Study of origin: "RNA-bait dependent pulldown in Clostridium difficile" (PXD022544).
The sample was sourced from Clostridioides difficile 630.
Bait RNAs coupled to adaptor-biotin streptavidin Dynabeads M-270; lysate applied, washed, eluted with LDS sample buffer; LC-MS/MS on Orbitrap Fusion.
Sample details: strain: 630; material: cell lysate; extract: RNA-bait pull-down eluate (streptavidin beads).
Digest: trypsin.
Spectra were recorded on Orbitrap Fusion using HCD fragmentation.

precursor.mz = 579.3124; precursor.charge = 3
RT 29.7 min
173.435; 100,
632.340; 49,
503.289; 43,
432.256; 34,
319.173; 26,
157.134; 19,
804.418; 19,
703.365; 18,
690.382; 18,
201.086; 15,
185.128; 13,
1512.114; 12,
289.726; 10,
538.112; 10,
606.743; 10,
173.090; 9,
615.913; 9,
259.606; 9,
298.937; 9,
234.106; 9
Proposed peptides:
  AIVKDYIETAEAIGSR (0.99)
Modifications: none
Calculated monoisotopic mass: 1734.9152 Da
Intensity explained: 60%
Backbone bonds with an ion: 8 of 15
Annotation: y6 = 632.340, y5 = 503.289, y4 = 432.256, y3 = 319.173, a2 = 157.134, y8 = 804.418, y7 = 703.365, b6 = 690.382, internal AE = 201.086, b2 = 185.128, internal TA = 173.090